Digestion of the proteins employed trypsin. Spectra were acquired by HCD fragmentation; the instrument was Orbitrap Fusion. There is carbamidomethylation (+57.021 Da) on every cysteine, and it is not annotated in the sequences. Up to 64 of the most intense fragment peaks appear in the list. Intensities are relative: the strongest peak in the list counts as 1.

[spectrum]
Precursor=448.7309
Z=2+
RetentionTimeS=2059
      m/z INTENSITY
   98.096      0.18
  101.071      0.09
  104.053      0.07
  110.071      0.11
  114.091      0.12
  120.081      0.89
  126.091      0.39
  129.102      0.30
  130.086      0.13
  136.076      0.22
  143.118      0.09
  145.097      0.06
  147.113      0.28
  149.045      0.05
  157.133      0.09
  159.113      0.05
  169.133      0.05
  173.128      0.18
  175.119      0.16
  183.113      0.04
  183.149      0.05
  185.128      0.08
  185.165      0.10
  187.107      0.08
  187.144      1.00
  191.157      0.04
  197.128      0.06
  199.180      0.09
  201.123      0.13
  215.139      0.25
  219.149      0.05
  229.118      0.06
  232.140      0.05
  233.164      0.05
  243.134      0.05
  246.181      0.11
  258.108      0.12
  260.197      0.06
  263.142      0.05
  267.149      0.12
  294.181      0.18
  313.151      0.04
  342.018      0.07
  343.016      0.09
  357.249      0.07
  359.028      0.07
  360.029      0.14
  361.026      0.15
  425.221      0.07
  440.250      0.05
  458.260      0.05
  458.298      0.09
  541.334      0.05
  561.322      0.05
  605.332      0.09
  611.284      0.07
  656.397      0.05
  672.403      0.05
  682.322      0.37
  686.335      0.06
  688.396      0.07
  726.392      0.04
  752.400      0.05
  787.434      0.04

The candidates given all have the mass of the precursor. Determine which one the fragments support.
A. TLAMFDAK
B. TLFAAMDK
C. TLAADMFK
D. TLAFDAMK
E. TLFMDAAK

C fits best.

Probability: 99%
Fragment annotation:
imm. M 104.053
imm. F 120.081
y1-18 129.102
y1-17 130.086
y1 147.113
internal LA-28 157.133
internal LA 185.128
a2 187.144
b2-18 197.128
b2 215.139
internal AAD 258.108
y2 294.181
y3 425.221
y5 611.284
y6 682.322